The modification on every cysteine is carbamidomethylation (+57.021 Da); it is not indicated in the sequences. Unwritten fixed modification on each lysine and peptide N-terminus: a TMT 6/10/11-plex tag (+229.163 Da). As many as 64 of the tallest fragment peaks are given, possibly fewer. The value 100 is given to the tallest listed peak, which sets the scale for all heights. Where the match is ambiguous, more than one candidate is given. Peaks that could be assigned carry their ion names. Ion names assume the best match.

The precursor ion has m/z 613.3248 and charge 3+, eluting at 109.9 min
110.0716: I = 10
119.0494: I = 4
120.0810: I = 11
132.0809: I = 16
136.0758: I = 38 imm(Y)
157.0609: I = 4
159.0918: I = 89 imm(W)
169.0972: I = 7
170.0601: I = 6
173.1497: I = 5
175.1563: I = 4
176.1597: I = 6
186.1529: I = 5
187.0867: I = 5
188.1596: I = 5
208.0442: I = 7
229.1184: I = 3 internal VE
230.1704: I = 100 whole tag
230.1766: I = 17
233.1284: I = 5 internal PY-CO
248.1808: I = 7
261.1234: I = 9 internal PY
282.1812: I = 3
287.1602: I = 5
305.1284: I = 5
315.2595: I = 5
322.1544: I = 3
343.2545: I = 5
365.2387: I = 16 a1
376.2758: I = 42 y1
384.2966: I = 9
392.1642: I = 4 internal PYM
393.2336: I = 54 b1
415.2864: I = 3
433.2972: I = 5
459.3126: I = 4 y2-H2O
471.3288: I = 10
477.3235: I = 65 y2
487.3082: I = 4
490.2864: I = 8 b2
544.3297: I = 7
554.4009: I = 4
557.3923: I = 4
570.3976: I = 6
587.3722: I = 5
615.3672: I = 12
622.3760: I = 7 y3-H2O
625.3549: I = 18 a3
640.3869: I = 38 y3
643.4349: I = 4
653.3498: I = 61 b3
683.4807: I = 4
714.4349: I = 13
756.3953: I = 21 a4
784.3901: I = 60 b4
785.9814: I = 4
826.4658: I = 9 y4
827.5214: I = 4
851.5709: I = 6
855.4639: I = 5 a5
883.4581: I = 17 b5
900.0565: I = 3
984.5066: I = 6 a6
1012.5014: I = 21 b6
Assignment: YPYMVEWYTK
Match probability: 0.99
Mods: only the fixed ones
Molecular formula: C84[13C]8H130N14[15N]2O21S
Precursor mass error: -0.0 ppm
Share of listed intensity explained: 73%
Backbone bonds with an ion: 9 of 9
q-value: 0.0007
Protein: Cytosolic 5'-nucleotidase 3A (NT5C3A, Q9H0P0)
Location: 146-155
Protein's organism: Homo sapiens
Observed mass: 1836.953 Da

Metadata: In terms of species, the sample is from Homo sapiens. Experimental condition: run type: fraction series; material: cells; fraction: 6. enzyme=trypsin. Fragmentation: HCD; instrument: Q Exactive HF.